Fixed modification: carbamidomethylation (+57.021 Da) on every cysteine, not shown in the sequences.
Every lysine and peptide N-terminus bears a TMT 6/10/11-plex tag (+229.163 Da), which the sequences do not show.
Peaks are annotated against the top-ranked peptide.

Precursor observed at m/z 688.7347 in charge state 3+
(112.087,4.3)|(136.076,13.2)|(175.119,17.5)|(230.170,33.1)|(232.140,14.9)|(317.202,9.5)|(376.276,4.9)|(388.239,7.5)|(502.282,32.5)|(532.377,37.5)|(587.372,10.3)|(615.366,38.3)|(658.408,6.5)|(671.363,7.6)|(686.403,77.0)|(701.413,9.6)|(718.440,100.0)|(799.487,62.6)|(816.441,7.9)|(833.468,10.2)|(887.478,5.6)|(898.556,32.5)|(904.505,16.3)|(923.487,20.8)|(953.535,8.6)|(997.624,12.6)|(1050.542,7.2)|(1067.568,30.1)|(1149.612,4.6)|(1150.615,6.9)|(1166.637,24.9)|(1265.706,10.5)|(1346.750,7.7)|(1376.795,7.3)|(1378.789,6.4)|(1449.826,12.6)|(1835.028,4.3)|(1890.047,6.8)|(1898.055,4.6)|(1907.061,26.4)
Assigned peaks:
175.12 → y1
532.38 → y2
718.44 → y4
833.47 → y5
904.51 → y6
1067.57 → y7
1166.64 → y8
1265.71 → y9
1378.79 → y10
1449.83 → y11
317.20 → b1
388.24 → b2
502.28 → b3
615.37 → b4
686.40 → b5
799.49 → b6
898.56 → b7
997.62 → b8
1346.75 → b11
701.41 → y4-NH3
816.44 → y5-NH3
887.48 → y6-NH3
1050.54 → y7-NH3
1149.61 → y8-NH3
587.37 → a4
658.41 → a5
112.09 → imm. R-NH3
136.08 → imm. Y
230.17 → tag ion
Call: SANIALVVYADGEKR
How sure: firm, 99%
Lower-ranked matches: n/a
Mods: only the fixed ones | Elemental formula: C86[13C]8H156N22[15N]2O27 | Monoisotopic mass: 2063.1781 Da | Matched intensity: 85% | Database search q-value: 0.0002 | Precursor neutral mass: 2063.182 Da

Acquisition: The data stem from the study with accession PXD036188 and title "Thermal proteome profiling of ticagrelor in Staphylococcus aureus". Organism of origin: Staphylococcus aureus. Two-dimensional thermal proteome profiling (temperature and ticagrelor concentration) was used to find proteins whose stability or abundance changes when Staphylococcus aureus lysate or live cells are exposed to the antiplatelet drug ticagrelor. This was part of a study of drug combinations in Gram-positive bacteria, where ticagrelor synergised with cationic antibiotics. Proteins were proteolysed with trypsin. Spectra from Q Exactive.